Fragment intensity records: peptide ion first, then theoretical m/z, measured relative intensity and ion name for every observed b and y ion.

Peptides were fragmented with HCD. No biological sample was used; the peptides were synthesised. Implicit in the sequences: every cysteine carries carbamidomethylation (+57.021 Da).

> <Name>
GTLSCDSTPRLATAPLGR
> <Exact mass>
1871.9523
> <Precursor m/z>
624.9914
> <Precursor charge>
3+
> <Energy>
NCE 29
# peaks
    (159.076 5) "b(2)+"
    (175.119 3) "y(1)+"
    (272.160 1) "b(3)+"
    (359.193 3) "b(4)+"
    (442.277 3) "y(4)+"
    (513.314 2) "y(5)+"
    (526.322 10) "y(10)++"
    (576.846 5) "y(11)++"
    (614.362 3) "y(6)+"
    (620.362 22) "y(12)++"
    (677.875 22) "y(13)++"
    (685.399 1) "y(7)+"
    (757.891 42) "y(14)++"
    (801.407 100) "y(15)++"
    (857.949 23) "y(16)++"
$$$$

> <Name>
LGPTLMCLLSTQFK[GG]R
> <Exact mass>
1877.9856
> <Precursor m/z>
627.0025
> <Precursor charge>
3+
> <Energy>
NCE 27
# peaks
    (171.113 16) "b(2)+"
    (175.119 17) "y(1)+"
    (268.166 9) "b(3)+"
    (397.219 14) "y(5)++"
    (417.257 10) "y(2)+"
    (440.735 25) "y(6)++"
    (564.325 48) "y(3)+"
    (633.835 13) "y(9)++"
    (692.384 29) "y(4)+"
    (699.355 15) "y(10)++"
    (755.897 15) "y(11)++"
    (773.368 26) "b(7)+"
    (793.432 42) "y(5)+"
    (806.421 14) "y(12)++"
    (854.947 47) "y(13)++"
    (880.464 100) "y(6)+"
    (883.458 65) "y(14)++"
    (886.453 22) "b(8)+"
    (993.548 21) "y(7)+"
$$$$

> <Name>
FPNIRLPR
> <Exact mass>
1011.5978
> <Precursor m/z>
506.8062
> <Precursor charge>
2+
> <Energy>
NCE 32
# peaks
    (175.119 56) "y(1)+"
    (245.128 14) "b(2)+"
    (272.172 25) "y(2)+"
    (359.171 5) "b(3)+"
    (384.746 18) "y(6)++"
    (385.256 22) "y(3)+"
    (433.272 100) "y(7)++"
    (628.357 13) "b(5)+"
    (741.441 13) "b(6)+"
    (768.484 11) "y(6)+"
    (838.493 12) "b(7)+"
$$$$

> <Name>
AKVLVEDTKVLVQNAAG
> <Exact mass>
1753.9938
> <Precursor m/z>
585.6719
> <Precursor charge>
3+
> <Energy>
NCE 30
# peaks
    (147.076 100) "y(2)+"
    (200.139 67) "b(2)+"
    (218.114 7) "y(3)+"
    (299.208 31) "b(3)+"
    (412.292 36) "b(4)+"
    (511.360 58) "b(5)+"
    (542.324 26) "b(10)++"
    (558.306 14) "y(11)++"
    (598.866 63) "b(11)++"
    (640.403 36) "b(6)+"
    (648.400 91) "b(12)++"
    (712.430 91) "b(13)++"
    (755.430 32) "b(7)+"
    (769.451 94) "b(14)++"
    (804.970 34) "b(15)++"
    (856.477 17) "b(8)+"
    (984.572 10) "b(9)+"
    (1083.641 10) "b(10)+"
    (1196.725 11) "b(11)+"
$$$$

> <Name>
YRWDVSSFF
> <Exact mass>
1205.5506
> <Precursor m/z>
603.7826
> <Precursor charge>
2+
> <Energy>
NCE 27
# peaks
    (166.086 85) "y(1)+"
    (311.143 1) "b(4)++"
    (313.155 48) "y(2)+"
    (320.172 4) "b(2)+"
    (360.677 3) "b(5)++"
    (400.187 3) "y(3)+"
    (404.193 1) "b(6)++"
    (447.709 4) "b(7)++"
    (487.219 3) "y(4)+"
    (506.251 1) "b(3)+"
    (521.243 2) "b(8)++"
    (621.278 20) "b(4)+"
    (720.346 28) "b(5)+"
    (807.378 24) "b(6)+"
    (894.410 100) "b(7)+"
    (1041.479 89) "b(8)+"
$$$$

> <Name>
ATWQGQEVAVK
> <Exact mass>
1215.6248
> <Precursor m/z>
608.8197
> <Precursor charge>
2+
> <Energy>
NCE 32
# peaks
    (147.113 20) "y(1)+"
    (173.092 11) "b(2)+"
    (246.181 14) "y(2)+"
    (317.218 19) "y(3)+"
    (359.171 3) "b(3)+"
    (416.287 12) "y(4)+"
    (429.738 1) "y(8)++"
    (522.777 12) "y(9)++"
    (545.329 7) "y(5)+"
    (673.388 7) "y(6)+"
    (730.409 100) "y(7)+"
    (858.468 42) "y(8)+"
    (1044.547 21) "y(9)+"
$$$$

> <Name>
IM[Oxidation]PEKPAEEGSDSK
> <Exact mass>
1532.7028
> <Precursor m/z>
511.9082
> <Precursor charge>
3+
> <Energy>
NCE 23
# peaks
    (234.145 8) "y(2)+"
    (261.127 16) "b(2)+"
    (524.251 2) "y(10)++"
    (637.299 100) "y(12)++"
    (650.790 4) "b(12)++"
    (710.817 3) "y(13)++"
    (919.400 4) "y(9)+"
$$$$

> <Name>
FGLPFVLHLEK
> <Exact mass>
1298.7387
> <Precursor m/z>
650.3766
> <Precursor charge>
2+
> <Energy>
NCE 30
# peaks
    (147.113 5) "y(1)+"
    (205.097 25) "b(2)+"
    (276.155 3) "y(2)+"
    (318.181 8) "b(3)+"
    (389.239 4) "y(3)+"
    (443.263 2) "y(7)++"
    (491.790 100) "y(8)++"
    (526.298 11) "y(4)+"
    (548.332 8) "y(9)++"
    (639.382 13) "y(5)+"
    (661.371 2) "b(6)+"
    (738.451 18) "y(6)+"
    (885.519 20) "y(7)+"
    (982.572 76) "y(8)+"
    (1152.678 3) "y(10)+"
    (1153.641 2) "b(10)+"
$$$$

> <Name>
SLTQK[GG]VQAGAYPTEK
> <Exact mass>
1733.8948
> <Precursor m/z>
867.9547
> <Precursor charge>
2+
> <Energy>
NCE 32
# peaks
    (147.113 10) "y(1)+"
    (201.123 21) "b(2)+"
    (276.155 9) "y(2)+"
    (302.171 9) "b(3)+"
    (377.203 9) "y(3)+"
    (474.256 100) "y(4)+"
    (637.319 28) "y(5)+"
    (672.367 11) "b(5)+"
    (708.356 5) "y(6)+"
    (765.378 27) "y(7)+"
    (767.897 7) "y(13)++"
    (771.436 8) "b(6)+"
    (836.415 31) "y(8)+"
    (964.473 35) "y(9)+"
    (1063.542 48) "y(10)+"
    (1305.680 19) "y(11)+"
$$$$

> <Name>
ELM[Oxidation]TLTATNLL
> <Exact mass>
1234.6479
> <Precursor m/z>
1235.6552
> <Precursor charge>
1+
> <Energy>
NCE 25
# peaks
    (390.169 11) "b(3)+"
    (491.217 17) "b(4)+"
    (604.301 41) "b(5)+"
    (632.361 20) "y(6)+"
    (705.349 34) "b(6)+"
    (745.445 8) "y(7)+"
    (776.386 28) "b(7)+"
    (877.434 28) "b(8)+"
    (991.477 20) "b(9)+"
    (1104.561 100) "b(10)+"
$$$$

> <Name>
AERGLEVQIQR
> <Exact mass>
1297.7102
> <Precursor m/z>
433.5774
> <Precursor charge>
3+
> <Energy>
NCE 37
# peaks
    (175.119 46) "y(1)+"
    (201.087 4) "b(2)+"
    (208.634 1) "y(3)++"
    (303.178 34) "y(2)+"
    (328.672 1) "b(6)++"
    (357.188 12) "b(3)+"
    (414.210 12) "b(4)+"
    (416.262 63) "y(3)+"
    (527.294 76) "b(5)+"
    (544.320 51) "y(4)+"
    (549.823 1) "y(9)++"
    (643.389 13) "y(5)+"
    (656.336 100) "b(6)+"
    (755.405 9) "b(7)+"
    (772.431 4) "y(6)+"
    (883.463 4) "b(8)+"
$$$$

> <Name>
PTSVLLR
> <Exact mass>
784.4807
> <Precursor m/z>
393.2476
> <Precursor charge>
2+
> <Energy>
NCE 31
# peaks
    (175.119 45) "y(1)+"
    (199.108 18) "b(2)+"
    (286.140 4) "b(3)+"
    (288.203 21) "y(2)+"
    (401.287 31) "y(3)+"
    (500.355 15) "y(4)+"
    (587.388 95) "y(5)+"
    (688.435 100) "y(6)+"
$$$$